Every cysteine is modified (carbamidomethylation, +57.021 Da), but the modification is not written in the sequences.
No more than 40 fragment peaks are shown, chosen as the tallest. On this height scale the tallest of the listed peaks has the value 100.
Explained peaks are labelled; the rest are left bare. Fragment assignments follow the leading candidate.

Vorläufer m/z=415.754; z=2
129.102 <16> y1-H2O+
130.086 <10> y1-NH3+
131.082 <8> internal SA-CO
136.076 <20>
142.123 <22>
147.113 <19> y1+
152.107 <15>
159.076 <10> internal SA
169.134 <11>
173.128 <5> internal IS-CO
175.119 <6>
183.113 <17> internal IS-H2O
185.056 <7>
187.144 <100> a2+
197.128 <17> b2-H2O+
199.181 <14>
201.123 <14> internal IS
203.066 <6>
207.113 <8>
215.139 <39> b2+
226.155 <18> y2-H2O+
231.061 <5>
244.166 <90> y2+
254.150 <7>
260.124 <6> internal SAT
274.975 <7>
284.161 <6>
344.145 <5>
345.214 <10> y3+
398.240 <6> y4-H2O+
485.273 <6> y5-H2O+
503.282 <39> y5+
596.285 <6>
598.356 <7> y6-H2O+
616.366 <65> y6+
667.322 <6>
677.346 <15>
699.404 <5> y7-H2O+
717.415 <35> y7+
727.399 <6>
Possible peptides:
#1 LTISATPK [high, 99%]
Modified residues: none | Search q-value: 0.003 | Source protein: Dolichyl-diphosphooligosaccharide--protein glycosyltransferase subunit 2 (MGAL_10B046486, A0A8B6DX16) | Observed mass: 829.493 Da | Stretches of unproven order: S4-A5

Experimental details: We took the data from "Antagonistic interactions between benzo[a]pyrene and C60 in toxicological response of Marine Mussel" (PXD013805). Biological source: Mytilus galloprovincialis. Recorded for this sample: material: digestive gland. Enzyme used for proteolysis: trypsin. The mass spectrometer was LTQ Orbitrap Velos.